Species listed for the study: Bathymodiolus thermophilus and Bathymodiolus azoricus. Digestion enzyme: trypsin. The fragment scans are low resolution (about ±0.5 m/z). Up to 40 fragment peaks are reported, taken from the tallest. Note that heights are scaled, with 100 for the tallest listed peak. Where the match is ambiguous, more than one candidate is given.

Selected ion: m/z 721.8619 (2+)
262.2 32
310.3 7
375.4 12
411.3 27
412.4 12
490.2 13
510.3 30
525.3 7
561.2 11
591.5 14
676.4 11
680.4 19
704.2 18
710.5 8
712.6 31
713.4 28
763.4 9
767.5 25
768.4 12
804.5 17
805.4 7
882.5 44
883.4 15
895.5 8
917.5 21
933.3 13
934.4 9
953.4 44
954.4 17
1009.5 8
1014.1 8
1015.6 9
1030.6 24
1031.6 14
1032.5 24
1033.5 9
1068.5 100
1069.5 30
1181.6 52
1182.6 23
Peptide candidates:
#1 FNIDADSGIVTYK 0.99
Mods: none
Formula: C65H99N15O22
Theoretical neutral mass: 1441.7089 Da
Matched intensity: 77%
Cleavages seen: 9 of 12
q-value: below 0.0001
Neutral mass: 1441.709 Da
Annotation:
- y10, 1068.5
- y11, 1181.6
- y9, 953.4
- y8, 882.5
- b2, 262.2
- prec-H2O^2, 712.6
- y4, 510.3
- y10+i, 1069.5
- y3, 411.3
- y7, 767.5
- b10, 1032.5
- y11+i, 1182.6
- y6, 680.4
- y9+i, 954.4
- y8+i, 883.4
- y11^2, 591.5
- b4, 490.2
- b9, 933.3
- y7+i, 768.4
- y7-H2O^2 or b3, 375.4
- b6, 676.4
- b5, 561.2
- b7, 763.4
- b9+i, 934.4
- b10+i, 1033.5
- y2, 310.3